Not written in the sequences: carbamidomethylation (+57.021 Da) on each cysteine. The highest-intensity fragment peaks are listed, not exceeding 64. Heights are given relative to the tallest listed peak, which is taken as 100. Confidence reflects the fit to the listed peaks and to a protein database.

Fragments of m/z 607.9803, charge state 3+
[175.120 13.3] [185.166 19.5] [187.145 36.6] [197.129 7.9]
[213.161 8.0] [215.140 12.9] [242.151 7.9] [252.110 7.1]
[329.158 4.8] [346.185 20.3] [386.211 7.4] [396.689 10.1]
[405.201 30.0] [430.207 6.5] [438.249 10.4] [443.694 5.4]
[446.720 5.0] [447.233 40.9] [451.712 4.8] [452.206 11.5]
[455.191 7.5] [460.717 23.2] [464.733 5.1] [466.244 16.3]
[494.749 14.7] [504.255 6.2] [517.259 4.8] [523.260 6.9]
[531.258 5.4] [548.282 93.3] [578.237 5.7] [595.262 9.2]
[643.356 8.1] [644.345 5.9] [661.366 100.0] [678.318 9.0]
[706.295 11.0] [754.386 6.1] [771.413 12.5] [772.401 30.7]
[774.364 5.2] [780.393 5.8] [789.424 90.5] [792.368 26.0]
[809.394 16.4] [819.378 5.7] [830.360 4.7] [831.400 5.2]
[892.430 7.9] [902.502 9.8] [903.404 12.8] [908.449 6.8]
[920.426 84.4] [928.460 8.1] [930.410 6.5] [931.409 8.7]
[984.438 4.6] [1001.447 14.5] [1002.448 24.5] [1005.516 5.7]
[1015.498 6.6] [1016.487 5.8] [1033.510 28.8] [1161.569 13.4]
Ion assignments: 175.120 is y1 +R, 346.185 is y3 +GN, 447.233 is y4 +T, 548.282 is y5 +T, 661.366 is y6 +L, 789.424 is y7 +Q, 902.502 is y8 +L, 215.140 is b2 +TL, 466.244 is b4 +NH, 678.318 is b6 +PD, 792.368 is b7 +N, 396.689 is b7++, 920.426 is b8 +Q, 460.717 is b8++, 1033.510 is b9 +L, 517.259 is b9++, 1161.569 is b10 +Q, 329.158 is y3-NH3, 430.207 is y4-NH3, 531.258 is y5-NH3, 643.356 is y6-H2O, 644.345 is y6-NH3, 771.413 is y7-H2O, 772.401 is y7-NH3, 386.211 is y7-H2O++, 197.129 is b2-H2O, 903.404 is b8-NH3, 451.712 is b8-H2O++, 452.206 is b8-NH3++, 1015.498 is b9-H2O, 1016.487 is b9-NH3, 187.145 is a2, 438.249 is a4, 892.430 is a8, 1005.516 is a9, 242.151 is internal-QL, 252.110 is internal-NH, 455.191 is internal-PDNQ
Call: TLNHPDNQLQLTTGNR
Chance of being right: 0.99
Modifications: none | Formula: C75H124N26O27 | Monoisotopic mass: 1820.9129 Da | Intensity explained: 76% | Backbone bonds with an ion: 11 of 15 | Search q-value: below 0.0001 | Source protein: Alpha-1-antitrypsin (LOC113909083, A0A6P9FKJ0) | Protein positions: 129-144 | Measured neutral mass: 1820.919 Da | Residues whose order the peaks leave open: T1-L2, N3-H4, P5-D6, G14-N15

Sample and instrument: Material from Zalophus californianus was analysed. Post-mortem CSF (100 µg protein) lysed in SDS/TEAB, reduced with DTT, alkylated with chloroacetamide, S-Trap trypsin digestion, C18 cleanup; nano-LC C18 65 min gradient on Orbitrap Fusion Lumos, positive mode, DDA with HCD. Experimental condition: material: cerebrospinal fluid; setting: stranded animals in rehabilitation, collected post-mortem. Protease: trypsin. Instrument for these spectra: Orbitrap Fusion Lumos.